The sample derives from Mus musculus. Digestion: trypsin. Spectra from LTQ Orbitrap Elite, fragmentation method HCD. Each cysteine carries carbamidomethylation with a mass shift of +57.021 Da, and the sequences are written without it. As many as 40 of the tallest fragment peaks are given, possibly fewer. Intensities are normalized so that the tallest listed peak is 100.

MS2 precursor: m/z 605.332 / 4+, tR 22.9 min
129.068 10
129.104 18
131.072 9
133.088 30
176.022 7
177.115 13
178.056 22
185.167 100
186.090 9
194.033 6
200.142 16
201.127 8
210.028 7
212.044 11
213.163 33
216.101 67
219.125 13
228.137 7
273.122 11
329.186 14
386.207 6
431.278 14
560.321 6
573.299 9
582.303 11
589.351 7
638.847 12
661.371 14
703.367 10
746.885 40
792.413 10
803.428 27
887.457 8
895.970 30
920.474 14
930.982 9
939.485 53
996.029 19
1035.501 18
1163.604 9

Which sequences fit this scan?
LVTNLSGQLSELKDQMTEQRK
Reliability: 90%

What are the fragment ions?
185.167: a2 | 216.101: TN internal | 939.485: y16^2 | 746.885: y12^2 | 213.163: b2 | 895.970: y15^2 | 803.428: y13^2 | 996.029: y17^2 | 1035.501: y8 | 129.104: y1-H2O | 200.142: NL-CO internal | 661.371: y5 | 920.474: y7 | 329.186: TNL internal | 431.278: y3 | 638.847: y10^2 | 273.122: SGQ internal | 582.303: y9^2 | 792.413: y6 | 703.367: y11^2 | 186.090: GQ internal | 1163.604: y9 | 573.299: y9-H2O^2 | 201.127: VT internal | 887.457: y15-NH3^2 | 228.137: NL internal | 386.207: LSGQ internal | 560.321: y4

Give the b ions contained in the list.
b2.

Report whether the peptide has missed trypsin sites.
The enzyme failed to cut after K13 and R20, giving a count of 2.

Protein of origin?
Inositol 1,4,5-trisphosphate-gated calcium channel ITPR1 (Itpr1, P11881), residues 2707 to 2727.

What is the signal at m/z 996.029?
The peak at m/z 996.029 is assigned to y17^2, which represents the last 17 residues (LSGQLSELKDQMTEQRK), charge 2+.